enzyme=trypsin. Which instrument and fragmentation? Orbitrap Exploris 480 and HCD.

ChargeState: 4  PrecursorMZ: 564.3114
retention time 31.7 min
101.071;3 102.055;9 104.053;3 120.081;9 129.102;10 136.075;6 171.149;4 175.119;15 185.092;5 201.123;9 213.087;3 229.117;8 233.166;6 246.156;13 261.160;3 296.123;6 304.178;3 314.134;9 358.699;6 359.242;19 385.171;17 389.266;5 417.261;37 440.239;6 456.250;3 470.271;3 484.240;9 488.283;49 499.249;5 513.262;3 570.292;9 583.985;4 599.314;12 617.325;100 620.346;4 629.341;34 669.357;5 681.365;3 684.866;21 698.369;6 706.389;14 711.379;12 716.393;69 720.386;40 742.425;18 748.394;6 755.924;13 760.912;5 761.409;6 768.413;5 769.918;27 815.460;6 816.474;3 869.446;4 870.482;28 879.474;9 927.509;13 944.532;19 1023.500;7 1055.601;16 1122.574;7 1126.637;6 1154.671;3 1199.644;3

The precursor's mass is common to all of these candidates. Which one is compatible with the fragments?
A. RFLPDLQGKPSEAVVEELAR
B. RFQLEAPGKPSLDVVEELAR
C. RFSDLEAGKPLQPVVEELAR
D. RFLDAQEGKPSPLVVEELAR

Candidate A, RFLPDLQGKPSEAVVEELAR.

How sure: 0.99
Identified fragments: 175.12 = y1 | 246.16 = y2 | 359.24 = y3 | 488.28 = y4 | 617.33 = y5 | 716.39 = y6 | 358.70 = y6^2 | 815.46 = y7 | 304.18 = b2 | 417.26 = b3 | 629.34 = b5 | 742.43 = b6 | 870.48 = b7 | 927.51 = b8 | 1055.60 = b9 | 620.35 = b11^2 | 684.87 = b12^2 | 720.39 = b13^2 | 769.92 = b14^2 | 470.27 = y4-18 | 599.31 = y5-18 | 748.39 = y14-17^2 | 711.38 = b13-18^2 | 760.91 = b14-18^2 | 761.41 = b14-17^2 | 389.27 = a3 | 185.09 = PS internal | 201.12 = DL-28 internal | 213.09 = PD internal | 229.12 = DL internal | 233.17 = FL-28 internal | 261.16 = FL internal | 296.12 = PSE-18 internal | 314.13 = PSE internal | 385.17 = PSEA internal | 484.24 = PSEAV internal | 101.07 = imm Q | 102.06 = imm E | 120.08 = imm F